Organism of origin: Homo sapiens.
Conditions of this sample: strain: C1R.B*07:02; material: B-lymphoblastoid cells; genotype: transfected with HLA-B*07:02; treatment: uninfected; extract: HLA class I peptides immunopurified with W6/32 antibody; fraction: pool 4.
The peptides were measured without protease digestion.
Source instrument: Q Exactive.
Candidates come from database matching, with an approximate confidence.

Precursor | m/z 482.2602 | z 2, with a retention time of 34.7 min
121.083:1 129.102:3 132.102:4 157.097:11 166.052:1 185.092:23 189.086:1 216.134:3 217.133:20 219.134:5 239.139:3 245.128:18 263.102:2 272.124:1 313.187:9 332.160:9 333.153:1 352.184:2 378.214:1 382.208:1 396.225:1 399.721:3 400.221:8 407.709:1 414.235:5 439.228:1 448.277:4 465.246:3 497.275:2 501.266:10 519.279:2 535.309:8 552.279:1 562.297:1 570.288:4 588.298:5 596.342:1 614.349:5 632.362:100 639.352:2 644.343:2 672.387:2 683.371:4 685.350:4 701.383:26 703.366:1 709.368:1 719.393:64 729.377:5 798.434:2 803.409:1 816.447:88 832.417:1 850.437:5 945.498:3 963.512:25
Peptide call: FPSPSKTSL (99%)
Mass error: -1.5 ppm
Matched intensity: 88%
Cleavages seen: 8 of 8
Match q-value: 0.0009
Taxon: Homo sapiens
Neutral mass: 962.506 Da
Identified fragments:
- 132.10: y1+
- 157.10: int PS-CO
- 185.09: int PS
- 189.09: int TS
- 216.13: int SK
- 217.13: a2+
- 219.13: y2+
- 245.13: b2+
- 272.12: int SPS
- 313.19: int PSK
- 332.16: b3+
- 399.72: y8-H2O++
- 400.22: int SPSK
- 407.71: b8-H2O++
- 414.24: int PSKT
- 448.28: y4+
- 497.28: int PSPSK
- 501.27: int PSKTS
- 535.31: y5+
- 614.35: y6-H2O+
- 632.36: y6+
- 644.34: b6+
- 701.38: y7-H2O+
- 719.39: y7+
- 798.43: y8-H2O+
- 816.45: y8+
- 832.42: b8+
- 963.51: p+